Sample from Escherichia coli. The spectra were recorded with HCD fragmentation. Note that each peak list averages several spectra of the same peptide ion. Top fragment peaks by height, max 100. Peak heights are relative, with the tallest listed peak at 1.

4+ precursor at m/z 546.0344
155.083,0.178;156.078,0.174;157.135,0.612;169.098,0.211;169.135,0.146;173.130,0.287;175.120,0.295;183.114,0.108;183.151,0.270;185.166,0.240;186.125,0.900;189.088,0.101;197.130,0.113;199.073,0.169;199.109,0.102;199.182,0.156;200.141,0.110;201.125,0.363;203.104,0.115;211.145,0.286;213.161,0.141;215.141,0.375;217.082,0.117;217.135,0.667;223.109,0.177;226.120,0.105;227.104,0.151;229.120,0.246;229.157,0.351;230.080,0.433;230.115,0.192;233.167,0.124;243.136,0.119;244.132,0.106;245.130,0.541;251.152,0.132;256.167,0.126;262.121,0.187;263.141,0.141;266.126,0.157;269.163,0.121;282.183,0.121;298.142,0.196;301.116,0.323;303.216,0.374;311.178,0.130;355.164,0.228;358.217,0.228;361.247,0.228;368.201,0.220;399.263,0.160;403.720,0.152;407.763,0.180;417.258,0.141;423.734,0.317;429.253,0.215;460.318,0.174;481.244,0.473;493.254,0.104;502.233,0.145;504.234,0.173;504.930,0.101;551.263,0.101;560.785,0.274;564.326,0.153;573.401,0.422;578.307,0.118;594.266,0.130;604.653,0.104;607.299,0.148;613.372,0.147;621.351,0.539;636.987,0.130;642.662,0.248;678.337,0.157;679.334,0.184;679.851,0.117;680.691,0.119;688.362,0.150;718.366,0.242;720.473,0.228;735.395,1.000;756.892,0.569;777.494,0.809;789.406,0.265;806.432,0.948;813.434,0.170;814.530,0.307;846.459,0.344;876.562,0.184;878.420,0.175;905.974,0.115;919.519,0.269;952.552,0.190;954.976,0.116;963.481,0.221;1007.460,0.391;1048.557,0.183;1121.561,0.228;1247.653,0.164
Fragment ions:
256.167: b3
301.116: int DNA
303.216: y2
311.178: y5++
368.201: y6++
417.258: y3
504.930: y13+++
564.326: y4
621.351: y5
642.662: y17+++
688.362: b13++
718.366: y6-NH3
735.395: y6
756.892: y13++
813.434: y14++
905.974: y16++
919.519: y8
954.976: y17-NH3++
963.481: y17++
1048.557: y9
1247.653: y11
Peptide matches:
1. AAIDNAIHQAQELANGFNRK | secure
Chemical formula: C93H149N31O30; Matched intensity: 23%; Cleavages seen: 13 of 19